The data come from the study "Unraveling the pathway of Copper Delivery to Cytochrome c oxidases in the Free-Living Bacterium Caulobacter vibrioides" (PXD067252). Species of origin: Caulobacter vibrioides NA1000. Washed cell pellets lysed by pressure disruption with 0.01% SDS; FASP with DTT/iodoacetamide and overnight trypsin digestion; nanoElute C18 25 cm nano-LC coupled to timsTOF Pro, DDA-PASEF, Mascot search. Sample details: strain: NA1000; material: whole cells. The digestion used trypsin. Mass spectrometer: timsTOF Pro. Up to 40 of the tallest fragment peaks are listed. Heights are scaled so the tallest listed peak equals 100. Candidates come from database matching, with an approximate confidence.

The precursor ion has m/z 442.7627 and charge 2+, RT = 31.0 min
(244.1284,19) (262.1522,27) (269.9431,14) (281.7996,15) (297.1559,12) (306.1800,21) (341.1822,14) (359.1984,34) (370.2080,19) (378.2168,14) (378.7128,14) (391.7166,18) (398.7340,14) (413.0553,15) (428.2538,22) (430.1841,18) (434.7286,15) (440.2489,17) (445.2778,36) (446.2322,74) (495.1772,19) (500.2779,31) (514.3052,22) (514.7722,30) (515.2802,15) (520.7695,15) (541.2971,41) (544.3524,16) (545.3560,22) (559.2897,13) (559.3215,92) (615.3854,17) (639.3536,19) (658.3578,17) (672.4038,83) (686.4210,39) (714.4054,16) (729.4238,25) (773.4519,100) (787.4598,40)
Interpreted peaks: 244.1284 [internal-TAA]; 341.1822 [b4]; 370.2080 [internal-AAVQ]; 428.2538 [y4-17]; 440.2489 [b5]; 445.2778 [y4]; 544.3524 [y5]; 615.3854 [y6]; 639.3536 [b7]; 686.4210 [y7]; 787.4598 [y8]
Likeliest peptide: PTAAVQAVK (prob. 99%)
Formula: C39H69N11O12 | Monoisotopic mass: 883.5127 Da | Cleavages seen: 6 of 8 | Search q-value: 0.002 | Source protein: Gamma-glutamyl phosphate reductase (proA, Q9A2X6) | Location: 168-176 | Organism: Caulobacter vibrioides | Precursor neutral mass: 883.511 Da | Specificity: one end was not made by the enzyme